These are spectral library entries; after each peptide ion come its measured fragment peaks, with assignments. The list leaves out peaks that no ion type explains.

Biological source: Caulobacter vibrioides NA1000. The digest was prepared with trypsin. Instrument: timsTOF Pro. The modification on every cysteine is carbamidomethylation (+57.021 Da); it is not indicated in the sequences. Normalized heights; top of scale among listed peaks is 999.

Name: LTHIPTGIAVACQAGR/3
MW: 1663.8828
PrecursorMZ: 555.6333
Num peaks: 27
286.15 23 y(3)-NH3
296.14 31 y(5)^2
303.18 113 y(3)
331.65 24 y(6)^2
341.22 46 GIAV internal
351.70 33 b(7)-H2O^2
352.20 154 b(3)
381.19 46 y(7)^2
414.21 21 y(4)-NH3
417.25 23 b(8)^2
431.24 160 y(4)
437.29 60 a(4)
452.76 64 b(9)^2
465.28 175 b(4)
502.30 35 b(10)^2
539.32 24 PTGIAV internal
574.24 27 y(5)-NH3
591.27 789 y(5)
662.30 999 y(6)
692.41 68 a(7)
702.38 25 b(7)-H2O
720.41 504 b(7)
761.37 355 y(7)
832.41 184 y(8)
833.49 307 b(8)
904.52 395 b(9)
1003.59 66 b(10)
P(correct): 99%

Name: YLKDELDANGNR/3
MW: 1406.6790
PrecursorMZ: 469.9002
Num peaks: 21
316.16 102 b(5)-H2O^2
346.18 361 y(3)
405.25 58 b(3)
439.21 70 b(7)^2
443.20 84 y(4)-NH3
460.22 999 y(4)
514.24 232 y(5)-NH3
520.28 197 b(4)
531.26 765 y(5)
557.27 53 y(10)-H2O^2
621.32 85 a(5)
628.27 45 y(6)-H2O
629.26 78 y(6)-NH3
646.29 853 y(6)
649.32 228 b(5)
759.37 62 y(7)
870.41 87 y(8)-H2O
877.43 69 b(7)
878.43 72 b(7) M+1
888.42 54 y(8)
1114.52 165 y(10)-NH3
P(correct): 99%

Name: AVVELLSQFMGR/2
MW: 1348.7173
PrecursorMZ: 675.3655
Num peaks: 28
227.17 45 LL internal
229.12 25 VE internal
232.14 38 y(2)
270.18 18 b(3)
342.20 71 VEL internal
363.18 28 y(3)
399.23 142 b(4)
419.71 21 y(7)^2
455.28 32 VELL internal
484.31 101 a(5)
494.29 18 b(5)-H2O
510.25 215 y(4)
512.31 210 b(5)
581.30 33 y(10)-H2O^2
581.80 39 y(10)-NH3^2
621.28 43 y(5)-NH3
625.39 64 b(6)
638.31 293 y(5)
666.36 42 prec-H2O^2
725.34 999 y(6)
820.41 12 y(7)-H2O
838.42 710 y(7)
934.48 21 y(8)-NH3
951.50 469 y(8)
987.56 29 b(9)
1062.55 15 y(9)-H2O
1080.55 350 y(9)
1179.62 305 y(10)
P(correct): 99%

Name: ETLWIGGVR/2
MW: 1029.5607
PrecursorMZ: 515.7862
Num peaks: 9
300.17 22 LW internal
388.23 627 y(4)
501.31 738 y(5)
502.27 23 a(4)
512.25 92 b(4)-H2O
530.26 48 b(4)
670.37 24 y(6)-NH3
687.39 999 y(6)
800.48 111 y(7)
P(correct): 98%